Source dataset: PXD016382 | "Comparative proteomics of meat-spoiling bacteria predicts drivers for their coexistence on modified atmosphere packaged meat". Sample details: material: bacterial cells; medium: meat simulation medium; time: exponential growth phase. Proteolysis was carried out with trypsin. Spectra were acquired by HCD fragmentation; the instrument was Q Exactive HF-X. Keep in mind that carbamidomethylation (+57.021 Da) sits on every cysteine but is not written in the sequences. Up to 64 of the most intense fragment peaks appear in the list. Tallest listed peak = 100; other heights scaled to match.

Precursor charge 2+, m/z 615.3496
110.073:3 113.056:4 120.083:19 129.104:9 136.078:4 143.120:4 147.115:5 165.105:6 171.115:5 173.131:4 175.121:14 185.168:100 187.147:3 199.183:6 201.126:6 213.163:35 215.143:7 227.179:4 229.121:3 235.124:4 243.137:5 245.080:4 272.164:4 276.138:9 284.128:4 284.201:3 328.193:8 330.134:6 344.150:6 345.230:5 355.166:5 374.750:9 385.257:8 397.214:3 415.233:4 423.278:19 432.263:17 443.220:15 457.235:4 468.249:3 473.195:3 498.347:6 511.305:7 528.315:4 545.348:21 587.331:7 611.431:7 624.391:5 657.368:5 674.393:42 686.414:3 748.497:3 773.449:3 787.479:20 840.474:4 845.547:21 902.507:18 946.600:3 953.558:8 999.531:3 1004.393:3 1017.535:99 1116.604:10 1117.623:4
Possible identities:
  LVDDIEISGIR (0.99)
Elemental formula: C53H92N14O19 | Theoretical neutral mass: 1228.6663 Da | Precursor error: +14.9 ppm | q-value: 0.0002 | Precursor neutral mass: 1228.685 Da | Residues whose order the peaks leave open: G9-I10
Fragment annotation:
110.073 3 none
113.056 4 none
120.083 19 none
129.104 9 none
136.078 4 none
143.120 4 none
147.115 5 none
165.105 6 none
171.115 5 none
173.131 4 internal IS-CO
175.121 14 y1
185.168 100 a2
187.147 3 none
199.183 6 none
201.126 6 internal IS
213.163 35 b2
215.143 7 internal IE-CO
227.179 4 none
229.121 3 internal DI
235.124 4 none
243.137 5 internal IE
245.080 4 none
272.164 4 none
276.138 9 none
284.128 4 none
284.201 3 none
328.193 8 b3
330.134 6 internal VDD
344.150 6 internal DDI
345.230 5 y3
355.166 5 none
374.750 9 none
385.257 8 none
397.214 3 none
415.233 4 y4-NH3
423.278 19 none
432.263 17 y4
443.220 15 b4
457.235 4 none
468.249 3 none
473.195 3 internal DDIE
498.347 6 none
511.305 7 none
528.315 4 none
545.348 21 y5
587.331 7 none
611.431 7 none
624.391 5 none
657.368 5 y6-NH3
674.393 42 y6
686.414 3 none
748.497 3 none
773.449 3 none
787.479 20 y7
840.474 4 none
845.547 21 none
902.507 18 y8
946.600 3 none
953.558 8 none
999.531 3 y9-H2O
1004.393 3 none
1017.535 99 y9
1116.604 10 y10
1117.623 4 none
Probably co-isolated: LGITPHIIPIR (2+), giving b2 171.12, b3 284.20, y4 498.35, y5 611.43, y6 748.50, y7 845.55, y8 946.60